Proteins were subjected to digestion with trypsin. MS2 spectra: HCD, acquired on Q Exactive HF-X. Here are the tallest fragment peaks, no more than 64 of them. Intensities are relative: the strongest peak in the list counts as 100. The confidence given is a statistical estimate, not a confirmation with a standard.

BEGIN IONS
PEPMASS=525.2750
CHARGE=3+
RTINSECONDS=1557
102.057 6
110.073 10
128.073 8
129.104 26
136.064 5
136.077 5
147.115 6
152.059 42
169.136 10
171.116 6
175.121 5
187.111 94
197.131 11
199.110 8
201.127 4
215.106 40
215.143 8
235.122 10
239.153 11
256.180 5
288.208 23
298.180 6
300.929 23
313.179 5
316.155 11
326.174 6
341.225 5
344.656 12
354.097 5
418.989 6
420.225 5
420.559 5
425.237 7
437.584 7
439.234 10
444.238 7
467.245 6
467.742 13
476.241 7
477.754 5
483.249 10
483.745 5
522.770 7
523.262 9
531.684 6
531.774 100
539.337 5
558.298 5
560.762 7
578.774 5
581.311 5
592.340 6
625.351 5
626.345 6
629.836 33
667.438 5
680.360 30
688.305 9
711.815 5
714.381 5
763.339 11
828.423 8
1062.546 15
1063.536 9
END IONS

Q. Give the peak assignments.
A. [(147.115, "y1"), (341.225, "y3"), (171.116, "y3^2"), (714.381, "y6"), (828.423, "y7"), (483.249, "y8^2"), (1062.546, "y9"), (531.774, "y9^2"), (581.311, "y10^2"), (629.836, "y11^2"), (420.225, "y11^3"), (680.360, "y12^2"), (215.106, "b2"), (316.155, "b3"), (129.104, "y1-18"), (523.262, "y9-17^2"), (187.111, "a2"), (169.136, "int PV-28"), (197.131, "int PV"), (199.110, "int TP"), (201.127, "int VT"), (235.122, "int PH"), (298.180, "int VTP"), (110.073, "imm H"), (420.559, "y11^3 M+1")]

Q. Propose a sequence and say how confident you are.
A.
1. DVTPVPHNGC(+57.02)RPPK | 0.99